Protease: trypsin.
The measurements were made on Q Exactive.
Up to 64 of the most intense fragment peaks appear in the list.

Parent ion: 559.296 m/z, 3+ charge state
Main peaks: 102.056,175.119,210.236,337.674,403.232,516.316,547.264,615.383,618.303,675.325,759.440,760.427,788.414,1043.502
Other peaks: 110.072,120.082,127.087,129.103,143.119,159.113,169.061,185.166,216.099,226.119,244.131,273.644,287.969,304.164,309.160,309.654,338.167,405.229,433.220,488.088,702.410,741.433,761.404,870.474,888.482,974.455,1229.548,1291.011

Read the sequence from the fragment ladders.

Precursor m/z = 559.296, charge = 3+, neutral mass = 1674.866 Da.

y ladder as read from the C-terminus, with water plus a proton (19.018) as the base:
y1 175.119: +156.101 = R
y2 304.164: +129.045 = E
y3 403.232: +99.068 = V
y4 516.316: +113.084 = L/I
y5 615.383: +99.067 = V
y6 702.410: +87.027 = S
y7 759.440: +57.030 = G
y8 888.482: +129.042 = E
From the last y ion to the whole peptide (MH+): 787.39 = a stretch that the mass alone does not identify

The b ions, taken from the N-terminus, build up from a proton (1.007):
b(n) 433.220: +432.213 = a stretch that the mass alone does not identify
b(n) 547.264: +114.044 = N
b(n) 618.303: +71.039 = A
b(n) 675.325: +57.022 = G
b(n) 788.414: +113.089 = L/I

Together the steps give <gap 432.213>NAGLEGSVLVER, with each open stretch written as its mass. L is written for L/I.

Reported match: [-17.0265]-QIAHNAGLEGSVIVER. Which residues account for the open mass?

432.213: [-17.0265]-QIAH, 432.212 by calculation
Calculated mass 1674.869 Da; observed 1674.866 Da.

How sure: secure, 99%
Matched peaks: 516.316 -> y4, 675.325 -> b7, 403.232 -> y3, 788.414 -> b8, 759.440 -> y7, 102.056 -> Imm-E, 175.119 -> y1, 615.383 -> y5, 547.264 -> b5, 618.303 -> b6, 1043.502 -> b11-18, 226.119 -> int(GSV-18), 702.410 -> y6, 870.474 -> y8-18, 405.229 -> a4, 338.167 -> b7^2, 433.220 -> b4, 741.433 -> y7-18, 110.072 -> Imm-H, 888.482 -> y8, 309.654 -> b6^2, 304.164 -> y2, 244.131 -> int(GSV)